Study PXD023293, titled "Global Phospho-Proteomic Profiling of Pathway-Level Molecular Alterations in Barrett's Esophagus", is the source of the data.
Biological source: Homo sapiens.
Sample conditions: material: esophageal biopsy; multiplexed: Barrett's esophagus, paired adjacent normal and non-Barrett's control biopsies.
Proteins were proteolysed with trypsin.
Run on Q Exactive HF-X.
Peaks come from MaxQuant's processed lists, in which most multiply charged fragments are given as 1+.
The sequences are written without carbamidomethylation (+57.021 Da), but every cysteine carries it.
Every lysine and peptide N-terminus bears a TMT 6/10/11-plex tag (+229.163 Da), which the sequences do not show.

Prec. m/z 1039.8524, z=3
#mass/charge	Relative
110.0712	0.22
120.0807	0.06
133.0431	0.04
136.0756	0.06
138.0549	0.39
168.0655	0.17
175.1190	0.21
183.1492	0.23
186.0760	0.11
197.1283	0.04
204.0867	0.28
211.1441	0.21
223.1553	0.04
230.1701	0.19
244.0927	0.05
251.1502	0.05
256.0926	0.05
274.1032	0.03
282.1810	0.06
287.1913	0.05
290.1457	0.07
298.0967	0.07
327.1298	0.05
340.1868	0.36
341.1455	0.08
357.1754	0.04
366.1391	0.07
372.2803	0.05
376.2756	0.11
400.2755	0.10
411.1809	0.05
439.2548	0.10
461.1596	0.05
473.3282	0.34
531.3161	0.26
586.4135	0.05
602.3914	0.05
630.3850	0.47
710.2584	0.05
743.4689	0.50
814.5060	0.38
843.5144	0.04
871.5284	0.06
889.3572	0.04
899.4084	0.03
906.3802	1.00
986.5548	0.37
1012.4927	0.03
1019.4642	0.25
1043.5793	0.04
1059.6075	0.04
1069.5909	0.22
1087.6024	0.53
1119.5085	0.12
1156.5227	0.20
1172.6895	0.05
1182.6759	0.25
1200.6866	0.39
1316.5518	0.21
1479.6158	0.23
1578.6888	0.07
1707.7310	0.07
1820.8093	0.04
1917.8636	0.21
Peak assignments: y7 = 906.3802, b9 = 1087.6024, b5 = 743.4689, b4 = 630.3850, b10 = 1200.6866, b6 = 814.5060, b8 = 986.5548, int. PIE = 340.1868, b3 = 531.3161, b10-18 = 1182.6759, y8 = 1019.4642, int. LP-28 = 183.1492, y11 = 1479.6158, b9-18 = 1069.5909, immonium H = 110.0712, y10 = 1316.5518, int. LP = 211.1441, y15 = 1917.8636, y1 = 175.1190, y9 = 1156.5227, tag ion = 230.1701, b2 = 400.2755, int. PIEV = 439.2548, y2 = 290.1457, int. CH = 298.0967, y12 = 1578.6888, y13 = 1707.7310, immonium Y = 136.0756, b7 = 871.5284, int. AGD = 244.0927, a2 = 372.2803, y5 = 710.2584, int. GDT-18 = 256.0926, int. YCH = 461.1596, a4 = 602.3914, a10 = 1172.6895, int. HL = 251.1502, b1 = 287.1913, int. CHL = 411.1809, y7-17 = 889.3572, int. LAGD = 357.1754, int. HL-28 = 223.1553, y14 = 1820.8093, immonium C(cam) = 133.0431, a9 = 1059.6075, int. PV = 197.1283, int. GDT = 274.1032
Sequences that fit:
1) GIMVLAGDTLPIEVYCHLPVMCEDR, probability 99%
Molecular formula: C133[13C]4H222N33[15N]O40S4; Precursor error: -0.5 ppm; Explained intensity: 80%; Bond coverage: 21 of 24; Protein match: H/ACA ribonucleoprotein complex subunit 2 (NHP2, Q9NX24)